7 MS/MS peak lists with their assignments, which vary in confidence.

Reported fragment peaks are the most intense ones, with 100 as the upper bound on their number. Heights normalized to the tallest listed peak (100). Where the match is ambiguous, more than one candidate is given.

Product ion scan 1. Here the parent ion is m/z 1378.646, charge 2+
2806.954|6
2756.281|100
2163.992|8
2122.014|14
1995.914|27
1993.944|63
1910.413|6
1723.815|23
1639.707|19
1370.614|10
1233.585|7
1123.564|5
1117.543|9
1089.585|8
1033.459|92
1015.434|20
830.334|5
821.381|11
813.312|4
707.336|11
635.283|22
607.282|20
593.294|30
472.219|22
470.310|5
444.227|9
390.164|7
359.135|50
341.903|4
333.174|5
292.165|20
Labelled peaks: 333.174 -> y3 +EGK, 593.294 -> y5 +PY, 707.336 -> y6 +N, 821.381 -> y7 +N, 1033.459 -> y9 +PD, 1233.585 -> y11 +SL, 1639.707 -> y14 +YNE, 2122.014 -> y19, 359.135 -> b3 +GWD, 472.219 -> b4 +L, 635.283 -> b5 +Y, 1723.815 -> b15, 2163.992 -> b19, 1015.434 -> y9-H2O, 444.227 -> a4, 2756.281 -> prec, 292.165 -> internal YK, 390.164 -> internal PYE
Assignment: GWDLYKPASVYNESLPDNNPYEGK
Certainty: 90%
Species: Flavobacterium johnsoniae

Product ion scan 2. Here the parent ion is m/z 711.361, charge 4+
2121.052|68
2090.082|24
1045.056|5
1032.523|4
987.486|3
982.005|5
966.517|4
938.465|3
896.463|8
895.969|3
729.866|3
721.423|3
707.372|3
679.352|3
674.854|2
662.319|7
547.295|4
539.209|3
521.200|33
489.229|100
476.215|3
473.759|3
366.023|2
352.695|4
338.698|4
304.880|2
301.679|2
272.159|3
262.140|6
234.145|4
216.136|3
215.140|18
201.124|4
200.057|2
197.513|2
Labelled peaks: nothing assigned
Assignment: not identified

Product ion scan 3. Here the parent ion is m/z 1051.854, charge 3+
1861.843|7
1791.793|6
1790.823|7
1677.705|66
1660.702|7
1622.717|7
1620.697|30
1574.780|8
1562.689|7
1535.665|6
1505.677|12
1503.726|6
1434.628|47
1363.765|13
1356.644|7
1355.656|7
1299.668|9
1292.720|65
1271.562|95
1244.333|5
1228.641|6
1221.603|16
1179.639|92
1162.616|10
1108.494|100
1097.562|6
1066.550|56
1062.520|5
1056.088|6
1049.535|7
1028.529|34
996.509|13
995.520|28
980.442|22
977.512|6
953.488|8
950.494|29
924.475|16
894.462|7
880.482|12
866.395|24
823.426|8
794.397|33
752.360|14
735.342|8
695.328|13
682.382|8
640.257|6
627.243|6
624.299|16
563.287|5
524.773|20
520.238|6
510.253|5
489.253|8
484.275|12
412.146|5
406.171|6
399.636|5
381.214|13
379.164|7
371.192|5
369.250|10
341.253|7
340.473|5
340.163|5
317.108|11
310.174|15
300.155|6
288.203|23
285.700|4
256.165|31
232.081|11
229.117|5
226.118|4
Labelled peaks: 310.174 -> y2 +YK, 381.214 -> y3 +A, 510.253 -> y4 +E, 624.299 -> y5 +N, 752.360 -> y6 +Q, 866.395 -> y7 +N, 980.442 -> y8 +N, 1108.494 -> y10 +GA, 1271.562 -> y11 +Y, 1434.628 -> y12 +Y, 1505.677 -> y13 +A, 1620.697 -> y14 +D, 1677.705 -> y15 +G, 1790.823 -> y16 +I, 1861.843 -> y17 +A, 256.165 -> b3 +ALA, 369.250 -> b4 +I, 484.275 -> b5 +D, 823.426 -> b8 +PQN, 894.462 -> b9 +A, 995.520 -> b10 +T, 1066.550 -> b11 +A, 1179.639 -> b12 +L, 1292.720 -> b13 +L, 1363.765 -> b14 +A, 735.342 -> y6-NH3, 1660.702 -> y15-NH3, 977.512 -> b10-H2O, 1049.535 -> b11-NH3, 1162.616 -> b12-NH3, 341.253 -> a4, 226.118 -> internal PQ, 229.117 -> internal ID, 300.155 -> internal AID, 340.163 -> internal PQN, 406.171 -> internal YGAN
Assignment: ALAIDPQNATALLAIGDAYYGANNQNEAYK
Certainty: 99%
Species: Flavobacterium johnsoniae

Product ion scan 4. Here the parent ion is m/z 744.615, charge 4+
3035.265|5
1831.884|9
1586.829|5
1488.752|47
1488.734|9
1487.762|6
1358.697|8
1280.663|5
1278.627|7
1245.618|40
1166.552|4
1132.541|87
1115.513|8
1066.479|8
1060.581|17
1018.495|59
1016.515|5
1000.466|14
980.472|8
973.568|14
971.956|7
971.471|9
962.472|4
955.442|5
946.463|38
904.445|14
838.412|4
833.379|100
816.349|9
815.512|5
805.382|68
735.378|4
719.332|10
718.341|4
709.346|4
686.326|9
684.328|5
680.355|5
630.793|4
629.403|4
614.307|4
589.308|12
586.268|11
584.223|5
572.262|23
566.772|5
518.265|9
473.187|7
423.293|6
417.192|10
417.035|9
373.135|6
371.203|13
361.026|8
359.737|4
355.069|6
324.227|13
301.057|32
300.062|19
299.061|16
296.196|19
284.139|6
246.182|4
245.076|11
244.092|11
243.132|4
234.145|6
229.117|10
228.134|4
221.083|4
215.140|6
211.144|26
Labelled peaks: 234.145 -> y2 +SK, 371.203 -> y3 +H, 518.265 -> y4 +F, 589.308 -> y5 +A, 718.341 -> y6 +E, 805.382 -> y7 +S, 904.445 -> y8 +V, 1018.495 -> y9 +N, 1132.541 -> y10 +N, 566.772 -> y10++, 1245.618 -> y11 +I, 1358.697 -> y12 +L, 1487.762 -> y13 +E, 1586.829 -> y14 +V, 572.262 -> b5, 719.332 -> b6 +F, 833.379 -> b7 +N, 417.192 -> b7++, 946.463 -> b8 +L, 630.793 -> b11++ +AQD, 1115.513 -> y10-NH3, 614.307 -> y11-H2O++, 735.378 -> y13-H2O++, 971.471 -> y17-NH3++, 211.144 -> b2-NH3, 816.349 -> b7-NH3, 1000.466 -> b9-NH3, 215.140 -> internal EL-CO, 228.134 -> internal NL, 229.117 -> internal EV, 243.132 -> internal EL, 244.092 -> internal QD, 245.076 -> internal DE, 373.135 -> internal QDE, 473.187 -> internal DEVE
Assignment: KVDNDFNLAQDEVELINNVSEAFHSK
Certainty: 99%
Species: Flavobacterium johnsoniae

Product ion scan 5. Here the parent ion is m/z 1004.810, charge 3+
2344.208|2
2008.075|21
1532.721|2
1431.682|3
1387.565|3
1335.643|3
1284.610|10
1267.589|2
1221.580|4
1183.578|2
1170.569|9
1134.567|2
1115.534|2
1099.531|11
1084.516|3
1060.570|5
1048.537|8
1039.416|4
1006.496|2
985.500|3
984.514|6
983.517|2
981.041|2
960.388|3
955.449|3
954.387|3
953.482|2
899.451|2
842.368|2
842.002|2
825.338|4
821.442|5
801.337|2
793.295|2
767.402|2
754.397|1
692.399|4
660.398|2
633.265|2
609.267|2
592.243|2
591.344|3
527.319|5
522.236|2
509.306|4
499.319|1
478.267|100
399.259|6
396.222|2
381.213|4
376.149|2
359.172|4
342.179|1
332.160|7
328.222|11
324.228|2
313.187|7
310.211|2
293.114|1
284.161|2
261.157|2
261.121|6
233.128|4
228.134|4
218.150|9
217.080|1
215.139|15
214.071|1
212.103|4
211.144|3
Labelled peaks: 218.150 -> y2 +AK, 381.213 -> y3 +Y, 478.267 -> y4 +P, 591.344 -> y5 +I, 692.399 -> y6 +T, 821.442 -> y7 +E, 984.514 -> y8 +Y, 1099.531 -> y9 +D, 1170.569 -> y10 +A, 1284.610 -> y11 +N, 1431.682 -> y12 +F, 1532.721 -> y13 +T, 215.139 -> b2 +TI, 328.222 -> b3 +L, 399.259 -> b4 +A, 527.319 -> b5 +Q, 1048.537 -> b9, 1267.589 -> y11-NH3, 310.211 -> b3-H2O, 509.306 -> b5-H2O, 211.144 -> internal IP, 217.080 -> internal TD, 233.128 -> internal PY-CO, 261.121 -> internal PY, 293.114 -> internal YE, 313.187 -> internal LAQ, 332.160 -> internal PYA, 359.172 -> internal PFN, 522.236 -> internal PFNY, 609.267 -> internal PFNYS
Assignment: TILAQPFNYSTDETFNADYETIPYAK
Certainty: 99%
Species: Flavobacterium johnsoniae

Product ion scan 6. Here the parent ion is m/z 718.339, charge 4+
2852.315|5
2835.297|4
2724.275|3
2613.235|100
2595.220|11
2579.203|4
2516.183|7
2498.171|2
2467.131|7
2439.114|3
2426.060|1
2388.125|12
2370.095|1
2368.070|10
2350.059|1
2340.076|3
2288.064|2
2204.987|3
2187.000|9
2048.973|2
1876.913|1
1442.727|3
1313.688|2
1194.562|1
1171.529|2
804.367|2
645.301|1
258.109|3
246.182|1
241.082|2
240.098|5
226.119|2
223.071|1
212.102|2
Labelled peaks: 246.182 -> y2 +VK, 1313.688 -> y11, 1442.727 -> y12 +E, 1876.913 -> y15 +RYD, 2048.973 -> y17 +GD, 2388.125 -> y20 +TTH, 1194.562 -> y20++, 2516.183 -> y21 +Q, 2613.235 -> y22 +P, 258.109 -> b2 +EQ, 2370.095 -> y20-H2O, 2498.171 -> y21-H2O, 2595.220 -> y22-H2O, 240.098 -> b2-H2O, 241.082 -> b2-NH3, 804.367 -> b7-H2O, 226.119 -> internal QP
Assignment: EQPQTTHGDRYDENRPYSISSYVK
Certainty: 90%
Species: Flavobacterium johnsoniae

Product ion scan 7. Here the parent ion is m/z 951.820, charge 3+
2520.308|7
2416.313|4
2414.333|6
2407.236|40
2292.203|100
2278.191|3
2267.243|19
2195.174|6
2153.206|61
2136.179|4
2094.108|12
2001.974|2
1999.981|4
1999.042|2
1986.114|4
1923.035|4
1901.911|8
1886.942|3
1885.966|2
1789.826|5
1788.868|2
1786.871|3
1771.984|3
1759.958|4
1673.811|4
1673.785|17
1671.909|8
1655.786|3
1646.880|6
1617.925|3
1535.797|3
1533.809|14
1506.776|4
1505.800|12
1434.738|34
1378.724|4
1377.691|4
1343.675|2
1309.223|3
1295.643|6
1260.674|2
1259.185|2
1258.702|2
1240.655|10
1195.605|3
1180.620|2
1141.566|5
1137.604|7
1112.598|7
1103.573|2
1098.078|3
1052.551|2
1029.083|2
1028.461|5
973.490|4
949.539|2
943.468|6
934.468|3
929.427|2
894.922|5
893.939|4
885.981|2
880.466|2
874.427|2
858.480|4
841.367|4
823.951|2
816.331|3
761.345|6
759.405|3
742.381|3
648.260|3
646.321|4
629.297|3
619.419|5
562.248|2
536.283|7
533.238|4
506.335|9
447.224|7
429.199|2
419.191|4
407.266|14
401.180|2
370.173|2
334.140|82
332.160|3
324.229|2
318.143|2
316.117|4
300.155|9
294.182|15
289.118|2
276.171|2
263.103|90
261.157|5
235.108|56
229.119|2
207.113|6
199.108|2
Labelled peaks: 294.182 -> y2 +FK, 407.266 -> y3 +I, 506.335 -> y4 +V, 619.419 -> y5 +I, 949.539 -> y8 +TND, 1112.598 -> y9 +Y, 1240.655 -> y10 +Q, 1434.738 -> y12 +GH, 1533.809 -> y13 +V, 1646.880 -> y14 +L, 823.951 -> y14++, 1759.958 -> y15 +L, 1923.035 -> y16 +Y, 2094.108 -> y18 +GN, 2195.174 -> y19 +T, 1098.078 -> y19++, 2292.203 -> y20 +P, 2407.236 -> y21 +D, 2520.308 -> y22 +I, 1260.674 -> y22++, 263.103 -> b2 +DF, 334.140 -> b3 +A, 447.224 -> b4 +I, 562.248 -> b5 +D, 276.171 -> y2-H2O, 1137.604 -> y20-H2O++, 1195.605 -> y21-NH3++, 235.108 -> a2, 199.108 -> internal PT, 229.119 -> internal ID, 300.155 -> internal AID, 370.173 -> internal PTGN, 533.238 -> internal PTGNY, 646.321 -> internal PTGNYL
Assignment: DFAIDPTGNYLLVGHQYTNDIVIFK
Certainty: 99%

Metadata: Sample organism: Flavobacterium johnsoniae. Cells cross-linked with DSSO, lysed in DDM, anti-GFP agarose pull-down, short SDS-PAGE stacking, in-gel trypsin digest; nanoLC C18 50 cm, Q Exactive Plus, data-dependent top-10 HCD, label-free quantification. Protein cleavage by trypsin. Acquisition instrument: Q Exactive Plus. The peak lists were processed by MaxQuant, which moves fragments of known charge to their 1+ m/z.